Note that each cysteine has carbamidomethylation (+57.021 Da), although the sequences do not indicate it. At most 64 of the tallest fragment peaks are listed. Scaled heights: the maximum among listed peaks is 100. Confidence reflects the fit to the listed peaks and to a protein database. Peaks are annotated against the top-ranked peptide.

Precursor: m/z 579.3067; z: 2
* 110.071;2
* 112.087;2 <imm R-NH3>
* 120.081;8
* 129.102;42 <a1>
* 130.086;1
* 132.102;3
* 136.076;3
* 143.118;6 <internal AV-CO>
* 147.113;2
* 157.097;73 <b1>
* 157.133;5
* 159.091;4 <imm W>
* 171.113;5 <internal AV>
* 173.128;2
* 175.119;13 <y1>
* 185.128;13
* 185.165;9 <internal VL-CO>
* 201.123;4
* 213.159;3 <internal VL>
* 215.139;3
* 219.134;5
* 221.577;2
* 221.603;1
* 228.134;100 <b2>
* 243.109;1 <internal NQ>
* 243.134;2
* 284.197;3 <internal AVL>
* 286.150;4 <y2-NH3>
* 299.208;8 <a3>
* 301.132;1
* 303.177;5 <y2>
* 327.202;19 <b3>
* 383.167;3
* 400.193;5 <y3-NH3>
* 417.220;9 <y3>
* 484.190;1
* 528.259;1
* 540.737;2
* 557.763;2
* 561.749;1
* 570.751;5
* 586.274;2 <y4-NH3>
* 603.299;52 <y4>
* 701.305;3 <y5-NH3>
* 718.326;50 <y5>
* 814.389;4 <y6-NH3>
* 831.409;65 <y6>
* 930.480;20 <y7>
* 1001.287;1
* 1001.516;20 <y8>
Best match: (carb)-LAVLDWNQR, secure
Modified residues: carbamylation on the N-terminus
Molecular formula: C51H80N16O15
Precursor mass error: -0.1 ppm
Intensity explained: 87%
Source protein: Thialysine N-epsilon-acetyltransferase (SAT2, Q96F10)
Residues: 127-135
Observed mass: 1156.599 Da
Order taken from the database: none

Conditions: The sample is from Homo sapiens. Recorded for this sample: material: liver tissue; method: LC-MS/MS, Q Exactive HF. Proteins were subjected to digestion with trypsin. Fragmentation type: HCD.